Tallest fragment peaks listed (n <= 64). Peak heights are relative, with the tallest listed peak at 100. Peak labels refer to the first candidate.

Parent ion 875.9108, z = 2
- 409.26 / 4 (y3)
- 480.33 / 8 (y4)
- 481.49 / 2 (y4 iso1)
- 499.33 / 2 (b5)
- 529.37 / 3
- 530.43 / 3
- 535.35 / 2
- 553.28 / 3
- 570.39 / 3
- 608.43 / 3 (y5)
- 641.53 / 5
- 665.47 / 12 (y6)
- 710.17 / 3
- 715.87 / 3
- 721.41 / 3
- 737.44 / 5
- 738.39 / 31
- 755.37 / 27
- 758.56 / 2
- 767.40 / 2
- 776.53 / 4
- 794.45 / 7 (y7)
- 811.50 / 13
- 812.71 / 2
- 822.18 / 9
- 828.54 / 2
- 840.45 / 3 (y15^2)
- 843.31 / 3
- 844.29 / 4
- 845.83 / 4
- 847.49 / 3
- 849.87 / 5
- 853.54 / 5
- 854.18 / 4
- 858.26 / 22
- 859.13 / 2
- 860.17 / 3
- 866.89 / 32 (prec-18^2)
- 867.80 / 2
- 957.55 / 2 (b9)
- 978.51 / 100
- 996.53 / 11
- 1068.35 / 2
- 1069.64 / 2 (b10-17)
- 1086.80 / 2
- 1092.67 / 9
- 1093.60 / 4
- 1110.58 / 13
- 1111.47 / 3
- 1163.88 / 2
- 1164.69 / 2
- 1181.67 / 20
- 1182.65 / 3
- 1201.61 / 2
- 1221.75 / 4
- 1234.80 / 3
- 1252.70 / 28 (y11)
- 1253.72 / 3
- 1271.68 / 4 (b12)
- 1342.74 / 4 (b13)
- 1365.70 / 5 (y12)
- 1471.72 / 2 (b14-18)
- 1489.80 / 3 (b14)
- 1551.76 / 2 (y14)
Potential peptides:
* AQGEISANWEGQAFSR	65%
* AQGEIASNWEGQAFSR	30%
These differ by one swap of neighbours.
Precursor neutral mass: 1749.807 Da

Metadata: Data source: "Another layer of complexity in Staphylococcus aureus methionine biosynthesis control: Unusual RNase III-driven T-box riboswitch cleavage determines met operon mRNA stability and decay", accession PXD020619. Taxonomy: Staphylococcus aureus subsp. aureus str. Newman. The sample: strain: Newman; material: cells; medium: chemically defined medium without methionine; treatment: methionine addition after methionine deprivation; dose: 10 mM methionine; time: 60 min after methionine addition; method: Orbitrap Elite, label-free. Proteins were subjected to digestion with trypsin. Ion dissociation was performed by CID. Fragment masses are of low resolution, good to about 0.5 m/z.